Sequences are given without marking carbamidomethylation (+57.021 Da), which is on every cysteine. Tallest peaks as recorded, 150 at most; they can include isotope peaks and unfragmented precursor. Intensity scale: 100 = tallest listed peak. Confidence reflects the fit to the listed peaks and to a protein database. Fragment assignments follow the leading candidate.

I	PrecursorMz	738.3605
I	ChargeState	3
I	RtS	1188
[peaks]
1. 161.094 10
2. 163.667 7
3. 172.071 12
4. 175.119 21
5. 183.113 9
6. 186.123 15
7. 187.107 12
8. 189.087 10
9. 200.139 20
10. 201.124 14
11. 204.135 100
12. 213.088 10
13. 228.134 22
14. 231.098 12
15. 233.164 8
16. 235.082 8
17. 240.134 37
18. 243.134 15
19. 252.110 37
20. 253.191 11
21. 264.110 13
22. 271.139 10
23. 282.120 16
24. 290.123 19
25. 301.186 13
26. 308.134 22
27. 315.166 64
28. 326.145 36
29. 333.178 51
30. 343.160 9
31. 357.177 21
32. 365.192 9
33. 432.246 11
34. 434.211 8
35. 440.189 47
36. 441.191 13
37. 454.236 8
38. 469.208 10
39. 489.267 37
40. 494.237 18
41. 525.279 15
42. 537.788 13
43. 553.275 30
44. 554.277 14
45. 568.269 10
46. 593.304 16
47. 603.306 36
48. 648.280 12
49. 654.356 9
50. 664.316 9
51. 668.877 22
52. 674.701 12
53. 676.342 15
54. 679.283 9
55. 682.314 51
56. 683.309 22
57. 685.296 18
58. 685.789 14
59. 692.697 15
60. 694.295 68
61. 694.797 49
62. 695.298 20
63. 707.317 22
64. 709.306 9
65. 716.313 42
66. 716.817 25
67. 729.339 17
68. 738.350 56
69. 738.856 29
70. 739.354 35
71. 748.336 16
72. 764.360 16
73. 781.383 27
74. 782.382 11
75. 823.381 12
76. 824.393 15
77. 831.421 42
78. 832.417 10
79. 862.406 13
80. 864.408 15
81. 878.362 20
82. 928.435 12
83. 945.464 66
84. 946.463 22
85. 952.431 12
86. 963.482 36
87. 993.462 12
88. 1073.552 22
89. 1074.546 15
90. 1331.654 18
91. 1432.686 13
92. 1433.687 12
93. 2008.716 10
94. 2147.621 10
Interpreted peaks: 161.094: a2 | 172.071: NG internal | 183.113: VT-H2O internal | 186.123: y2-H2O | 187.107: y2-NH3 | 189.087: b2 | 200.139: NL-CO internal | 201.124: VT internal | 204.135: y2 | 213.088: TE-H2O internal | 228.134: NL internal | 231.098: TE internal | 243.134: LE internal | 252.110: HN internal | 271.139: NGV internal | 308.134: b3-H2O | 315.166: y3-H2O | 326.145: b3 | 333.178: y3 | 343.160: NDL internal | 357.177: NLE internal | 365.192: HNL internal | 432.246: y4 | 440.189: b4 | 441.191: b4 M+1 | 489.267: y5 | 494.237: HNLE internal | 525.279: a5 | 553.275: b5 | 554.277: b5 M+1 | 603.306: y6 | 682.314: b6 | 683.309: b12-NH3++ | 764.360: b7-NH3 | 781.383: b7 | 782.382: b7 M+1 | 831.421: y8 | 928.435: y9-NH3 | 945.464: y9 | 946.463: y9 M+1 | 993.462: b9-H2O | 1073.552: y10 | 1074.546: y10 M+1 | 1331.654: y12 | 1432.686: y13 | 1433.687: y13 M+1
Shortlist:
#1 STHNLEVTEEKNDLNGVEGK [near certain]
Mods: none
Formula: C91H149N27O37
Theoretical neutral mass: 2212.0608 Da
Error: -0.5 ppm
Bonds covered: 15 of 19
Protein match: RNA-binding protein, putative (PF3D7_1330800, Q8IE18)
Organism: Plasmodium falciparum
Precursor neutral mass: 2212.060 Da
Order taken from the database: S1-T2, D13-L14, G19-K20

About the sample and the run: The sample was taken from Plasmodium falciparum 3D7. The peptides result from digestion with trypsin. Peptides were fragmented with HCD and the spectra were recorded on Q Exactive HF.